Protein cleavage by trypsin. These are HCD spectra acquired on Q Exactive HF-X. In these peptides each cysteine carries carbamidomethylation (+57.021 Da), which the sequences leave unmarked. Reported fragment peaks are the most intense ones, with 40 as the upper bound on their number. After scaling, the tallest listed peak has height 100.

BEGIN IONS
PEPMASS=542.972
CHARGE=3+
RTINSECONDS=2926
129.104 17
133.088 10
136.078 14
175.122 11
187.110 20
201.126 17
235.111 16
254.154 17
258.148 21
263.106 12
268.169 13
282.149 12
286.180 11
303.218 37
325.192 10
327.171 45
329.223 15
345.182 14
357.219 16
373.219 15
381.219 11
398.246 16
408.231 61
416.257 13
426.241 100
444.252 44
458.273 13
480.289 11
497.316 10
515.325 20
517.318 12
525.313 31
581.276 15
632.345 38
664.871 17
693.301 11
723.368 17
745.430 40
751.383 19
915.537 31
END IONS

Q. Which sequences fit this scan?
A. QGIGNELGIIDVDKR [firm]

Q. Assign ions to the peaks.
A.
175.122 → y1+
282.149 → b3-NH3+
303.218 → y2+
373.219 → y6++
458.273 → y8++
517.318 → y4+
581.276 → b6-H2O+
632.345 → y5+
664.871 → y12++
745.430 → y6+
751.383 → b8-H2O+
915.537 → y8+

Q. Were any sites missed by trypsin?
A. 1, namely after K14.

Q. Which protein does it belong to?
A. L-lactate dehydrogenase (ldh, A0A2X0QQL6, Brochothrix thermosphacta), residues 30 to 44.

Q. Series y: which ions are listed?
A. y1, y2, y4, y5, y6, y8 and y12.

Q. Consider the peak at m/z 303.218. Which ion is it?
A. The identity of the m/z 303.218 peak is y2+: the last 2 residues (KR), charge 1+.